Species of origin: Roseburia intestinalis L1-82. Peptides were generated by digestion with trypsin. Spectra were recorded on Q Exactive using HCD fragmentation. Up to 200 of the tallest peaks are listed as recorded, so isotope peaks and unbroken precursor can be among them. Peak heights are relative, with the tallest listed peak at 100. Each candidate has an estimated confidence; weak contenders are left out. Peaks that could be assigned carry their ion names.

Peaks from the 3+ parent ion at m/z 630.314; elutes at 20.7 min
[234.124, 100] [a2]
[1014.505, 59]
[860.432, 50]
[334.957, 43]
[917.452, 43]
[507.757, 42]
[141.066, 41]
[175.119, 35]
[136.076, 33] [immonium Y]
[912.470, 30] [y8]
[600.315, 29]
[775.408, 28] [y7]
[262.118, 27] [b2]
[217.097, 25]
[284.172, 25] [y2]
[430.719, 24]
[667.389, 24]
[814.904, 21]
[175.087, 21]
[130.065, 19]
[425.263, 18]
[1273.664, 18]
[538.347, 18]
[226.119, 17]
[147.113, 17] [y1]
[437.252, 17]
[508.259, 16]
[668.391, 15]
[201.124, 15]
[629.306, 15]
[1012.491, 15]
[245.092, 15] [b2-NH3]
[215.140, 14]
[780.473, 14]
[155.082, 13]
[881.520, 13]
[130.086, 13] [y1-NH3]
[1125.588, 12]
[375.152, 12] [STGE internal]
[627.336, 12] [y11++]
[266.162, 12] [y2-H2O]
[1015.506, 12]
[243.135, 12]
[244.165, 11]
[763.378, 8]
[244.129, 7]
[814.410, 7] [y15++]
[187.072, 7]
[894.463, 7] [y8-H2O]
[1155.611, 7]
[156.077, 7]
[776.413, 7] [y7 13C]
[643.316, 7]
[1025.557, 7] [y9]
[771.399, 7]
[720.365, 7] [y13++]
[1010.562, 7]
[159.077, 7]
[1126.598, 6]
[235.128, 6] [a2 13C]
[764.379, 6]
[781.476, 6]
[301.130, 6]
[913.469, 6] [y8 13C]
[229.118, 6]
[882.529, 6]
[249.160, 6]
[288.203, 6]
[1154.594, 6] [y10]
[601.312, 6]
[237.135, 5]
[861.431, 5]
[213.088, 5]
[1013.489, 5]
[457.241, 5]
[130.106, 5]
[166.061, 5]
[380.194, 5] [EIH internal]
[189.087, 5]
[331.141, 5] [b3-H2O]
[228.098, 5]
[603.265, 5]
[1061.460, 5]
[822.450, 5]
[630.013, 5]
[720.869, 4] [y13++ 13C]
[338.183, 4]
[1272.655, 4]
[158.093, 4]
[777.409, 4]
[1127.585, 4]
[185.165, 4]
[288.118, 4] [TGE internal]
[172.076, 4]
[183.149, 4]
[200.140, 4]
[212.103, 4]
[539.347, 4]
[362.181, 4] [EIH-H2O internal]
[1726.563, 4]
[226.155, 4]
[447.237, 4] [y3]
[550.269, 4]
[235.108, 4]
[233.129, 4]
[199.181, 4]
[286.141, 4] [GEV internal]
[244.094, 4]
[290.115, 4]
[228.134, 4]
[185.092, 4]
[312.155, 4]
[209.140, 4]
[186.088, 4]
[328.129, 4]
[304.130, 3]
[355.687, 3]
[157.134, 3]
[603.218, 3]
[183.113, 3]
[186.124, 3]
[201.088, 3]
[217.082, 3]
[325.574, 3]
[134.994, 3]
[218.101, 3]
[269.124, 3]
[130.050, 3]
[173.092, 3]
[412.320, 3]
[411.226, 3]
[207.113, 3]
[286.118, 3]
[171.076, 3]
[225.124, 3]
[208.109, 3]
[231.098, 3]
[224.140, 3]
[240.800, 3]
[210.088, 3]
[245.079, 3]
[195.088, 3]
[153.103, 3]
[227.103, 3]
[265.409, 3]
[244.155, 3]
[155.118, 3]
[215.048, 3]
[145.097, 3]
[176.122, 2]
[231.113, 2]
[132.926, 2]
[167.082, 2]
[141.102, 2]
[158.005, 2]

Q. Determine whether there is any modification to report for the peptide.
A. No, none.

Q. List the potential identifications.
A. NFSTGEVEIHGSALYHK
Reliability: confident

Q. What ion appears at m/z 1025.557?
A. The signal at m/z 1025.557 corresponds to y9, namely the last 9 residues (IHGSALYHK), charge 1+.

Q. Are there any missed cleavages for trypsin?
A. None present.